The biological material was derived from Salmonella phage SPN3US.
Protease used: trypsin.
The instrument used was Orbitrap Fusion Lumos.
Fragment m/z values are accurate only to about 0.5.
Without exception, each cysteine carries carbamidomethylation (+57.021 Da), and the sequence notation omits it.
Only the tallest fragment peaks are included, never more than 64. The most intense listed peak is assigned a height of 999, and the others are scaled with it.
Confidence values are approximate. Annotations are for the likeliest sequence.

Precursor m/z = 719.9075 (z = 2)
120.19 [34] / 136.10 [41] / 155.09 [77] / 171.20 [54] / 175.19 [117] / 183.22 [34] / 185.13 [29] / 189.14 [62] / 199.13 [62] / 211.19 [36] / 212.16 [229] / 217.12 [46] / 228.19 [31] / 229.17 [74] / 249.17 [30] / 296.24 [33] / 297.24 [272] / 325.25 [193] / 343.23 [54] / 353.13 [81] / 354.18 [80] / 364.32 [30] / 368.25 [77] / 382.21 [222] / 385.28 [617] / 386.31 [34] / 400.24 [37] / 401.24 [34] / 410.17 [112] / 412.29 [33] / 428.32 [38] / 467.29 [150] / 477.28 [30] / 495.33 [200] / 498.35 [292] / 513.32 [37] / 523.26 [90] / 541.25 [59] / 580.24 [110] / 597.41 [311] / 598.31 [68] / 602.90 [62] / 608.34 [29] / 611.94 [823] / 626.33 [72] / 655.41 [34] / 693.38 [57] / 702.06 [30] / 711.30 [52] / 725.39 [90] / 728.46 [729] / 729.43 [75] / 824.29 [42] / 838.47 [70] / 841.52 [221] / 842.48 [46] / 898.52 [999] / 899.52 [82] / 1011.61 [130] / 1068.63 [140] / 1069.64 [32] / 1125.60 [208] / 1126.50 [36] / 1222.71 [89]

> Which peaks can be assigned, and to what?
y1 +R 175.19
y3 +PL 385.28
y4 +I 498.35
y5 +V 597.41
y6 +M 728.46
y7 +I 841.52
y8 +G 898.52
y9 +L 1011.61
y10 +G 1068.63
y11 +G 1125.60
y12 +P 1222.71
y12^2 611.94
y13^2 +S 655.41
b2 +ES 217.12
b6 541.25
b7 +G 598.31
y3-17 368.25
b2-18 199.13
b3-18 296.24
b4-18 353.13
b5-18 410.17
b6-18 523.26
b7-18 580.24
b8-18 693.38
b9-18 824.29
a2 189.14
a4 343.23
a5 400.24
a6 513.32
y3 iso1 386.31
y6 iso1 729.43
y8 iso1 899.52
y10 iso1 1069.64
y11 iso1 1126.50

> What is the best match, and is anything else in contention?
ESPGGLGIMVIPLR (0.99)

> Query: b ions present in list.
b2, b6 and b7.

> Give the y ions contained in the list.
y1, y3, y4, y5, y6, y7, y8, y9, y10, y11, y12 and y13.